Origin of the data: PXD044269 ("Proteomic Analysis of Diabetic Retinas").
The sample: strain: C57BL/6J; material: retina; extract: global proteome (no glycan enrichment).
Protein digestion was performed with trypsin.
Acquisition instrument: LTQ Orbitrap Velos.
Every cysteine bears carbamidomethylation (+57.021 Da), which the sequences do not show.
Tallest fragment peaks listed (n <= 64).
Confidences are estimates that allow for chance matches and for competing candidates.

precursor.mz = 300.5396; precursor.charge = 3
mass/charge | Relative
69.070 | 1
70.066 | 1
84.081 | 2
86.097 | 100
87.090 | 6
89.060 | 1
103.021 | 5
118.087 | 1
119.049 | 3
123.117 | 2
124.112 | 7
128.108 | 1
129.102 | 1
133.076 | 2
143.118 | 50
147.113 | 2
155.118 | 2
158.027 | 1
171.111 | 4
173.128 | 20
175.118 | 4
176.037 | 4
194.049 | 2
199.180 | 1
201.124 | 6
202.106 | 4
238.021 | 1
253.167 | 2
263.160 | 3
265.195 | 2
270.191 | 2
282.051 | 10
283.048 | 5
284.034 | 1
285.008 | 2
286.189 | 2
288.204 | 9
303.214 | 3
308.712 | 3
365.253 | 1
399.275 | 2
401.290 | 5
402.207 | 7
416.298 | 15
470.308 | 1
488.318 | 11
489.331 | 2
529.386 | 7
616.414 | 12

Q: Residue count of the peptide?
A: A total of 8 residues.

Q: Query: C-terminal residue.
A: Lysine [K].

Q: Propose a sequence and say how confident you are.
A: GLLSILRK
Posterior probability: 0.99

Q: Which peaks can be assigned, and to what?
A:
- imm L/I, 86.10
- a2, 143.12
- internal LS-28, 173.13
- y3, 416.30
- y5, 616.41
- y4, 529.39
- internal LS, 201.12
- b2, 171.11
- y5^2+, 308.71
- y2, 303.21
- y2-17, 286.19
- imm K-17, 84.08
- y4^2+, 265.20
- y1, 147.11
- y3-17, 399.28
- internal LR, 270.19
- y1-18, 129.10
- y6^2+, 365.25
- internal SILR, 470.31

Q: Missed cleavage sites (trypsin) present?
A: Missed sites: 1, after R7.

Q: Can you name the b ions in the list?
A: b2.

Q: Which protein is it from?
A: ADP-ribosylation factor-like protein 3 (Arl3, Q9WUL7), residues 2 to 9.